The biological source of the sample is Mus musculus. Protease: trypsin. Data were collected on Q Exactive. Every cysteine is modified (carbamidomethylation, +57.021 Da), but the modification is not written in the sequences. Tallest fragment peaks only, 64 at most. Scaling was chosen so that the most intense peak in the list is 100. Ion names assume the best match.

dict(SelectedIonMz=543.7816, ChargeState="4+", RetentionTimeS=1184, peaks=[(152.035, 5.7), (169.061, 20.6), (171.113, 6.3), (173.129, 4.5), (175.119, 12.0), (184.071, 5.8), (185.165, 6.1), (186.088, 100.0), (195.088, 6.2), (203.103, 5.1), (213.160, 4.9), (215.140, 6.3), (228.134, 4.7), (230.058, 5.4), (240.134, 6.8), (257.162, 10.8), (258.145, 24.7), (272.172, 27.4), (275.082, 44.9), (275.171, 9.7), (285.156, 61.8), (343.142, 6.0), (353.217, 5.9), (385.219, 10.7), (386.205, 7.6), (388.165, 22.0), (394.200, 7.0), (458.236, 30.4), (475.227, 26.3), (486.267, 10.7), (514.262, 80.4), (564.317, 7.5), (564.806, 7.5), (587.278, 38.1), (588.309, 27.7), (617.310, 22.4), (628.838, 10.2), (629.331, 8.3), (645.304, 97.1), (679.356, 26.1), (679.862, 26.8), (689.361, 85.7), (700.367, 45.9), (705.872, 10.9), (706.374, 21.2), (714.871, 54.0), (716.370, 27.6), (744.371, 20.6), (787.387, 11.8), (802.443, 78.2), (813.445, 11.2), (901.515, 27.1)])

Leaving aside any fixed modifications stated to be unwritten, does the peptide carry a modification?
None to report.

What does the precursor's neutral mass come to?
Neutral mass = 4 × (m/z − 1.00728) = 2171.097 Da.

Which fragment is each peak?
y2 +QK 275.171
y9^2+ 564.317
y10^2+ +E 628.838
y11^2+ +T 679.356
y12^2+ +A 714.871
b3 +IRD 385.219
b4 +E 514.262
b5 +M 645.304
b6 +V 744.371
b10^2+ 587.278
y2-18 257.162
y2-17 258.145
y3-17 386.205
y12-18^2+ 705.872
a4 486.267
a5 617.310
a6 716.370
y11^2+ isotope 679.862

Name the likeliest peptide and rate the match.
  IRDEMVATEQERTPLQQK - 0.99

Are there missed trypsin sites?
Uncut after R2 and R12; total 2.